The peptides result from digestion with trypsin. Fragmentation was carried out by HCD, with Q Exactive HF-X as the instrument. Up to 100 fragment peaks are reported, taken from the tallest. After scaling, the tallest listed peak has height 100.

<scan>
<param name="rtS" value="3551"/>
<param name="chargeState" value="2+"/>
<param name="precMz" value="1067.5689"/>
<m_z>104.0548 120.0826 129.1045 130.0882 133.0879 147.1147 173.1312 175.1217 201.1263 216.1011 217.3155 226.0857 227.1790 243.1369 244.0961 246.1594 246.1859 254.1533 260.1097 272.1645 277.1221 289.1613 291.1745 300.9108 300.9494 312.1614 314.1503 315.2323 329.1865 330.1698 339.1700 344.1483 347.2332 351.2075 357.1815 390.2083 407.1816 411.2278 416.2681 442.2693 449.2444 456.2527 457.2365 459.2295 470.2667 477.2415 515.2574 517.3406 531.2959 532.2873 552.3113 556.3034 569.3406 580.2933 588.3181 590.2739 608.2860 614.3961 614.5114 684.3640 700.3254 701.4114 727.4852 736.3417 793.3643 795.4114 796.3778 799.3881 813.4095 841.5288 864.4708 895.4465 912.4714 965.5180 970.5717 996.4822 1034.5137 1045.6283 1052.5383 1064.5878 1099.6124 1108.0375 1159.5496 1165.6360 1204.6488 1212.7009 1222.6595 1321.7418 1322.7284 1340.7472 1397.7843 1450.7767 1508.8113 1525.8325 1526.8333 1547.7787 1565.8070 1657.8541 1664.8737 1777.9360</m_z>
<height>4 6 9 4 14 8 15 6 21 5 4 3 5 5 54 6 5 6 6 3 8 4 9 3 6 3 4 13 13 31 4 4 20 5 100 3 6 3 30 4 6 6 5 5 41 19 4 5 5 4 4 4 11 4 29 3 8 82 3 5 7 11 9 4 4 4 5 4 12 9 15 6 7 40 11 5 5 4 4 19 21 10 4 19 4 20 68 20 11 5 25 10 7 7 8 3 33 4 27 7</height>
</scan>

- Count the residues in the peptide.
  20 residues long.

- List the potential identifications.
  NELIVDEVGTVTYIGDGIAR
Match probability: 0.99

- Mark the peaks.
  173.1312 int TV-CO | 175.1217 y1 | 201.1263 int TV | 216.1011 a2 | 226.0857 b2-H2O | 227.1790 int LI | 243.1369 int EL | 244.0961 b2 | 246.1594 y2 | 329.1865 a3 | 339.1700 b3-H2O | 344.1483 int VDE | 357.1815 b3 | 416.2681 y4 | 442.2693 a4 | 457.2365 int IVDE | 470.2667 b4 | 531.2959 y5 | 552.3113 b5-NH3 | 569.3406 b5 | 588.3181 y6 | 684.3640 b6 | 796.3778 b7-NH3 | 813.4095 b7 | 864.4708 y8 | 895.4465 b8-NH3 | 912.4714 b8 | 965.5180 y9 | 1052.5383 b10-H2O | 1064.5878 y10 | 1165.6360 y11 | 1204.6488 y12-H2O | 1222.6595 y12 | 1450.7767 y14 | 1547.7787 y15-H2O | 1565.8070 y15 | 1664.8737 y16

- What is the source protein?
  ATP synthase subunit alpha (atpA, A0A2R7ZYM2, Carnobacterium divergens), residues 21 to 40.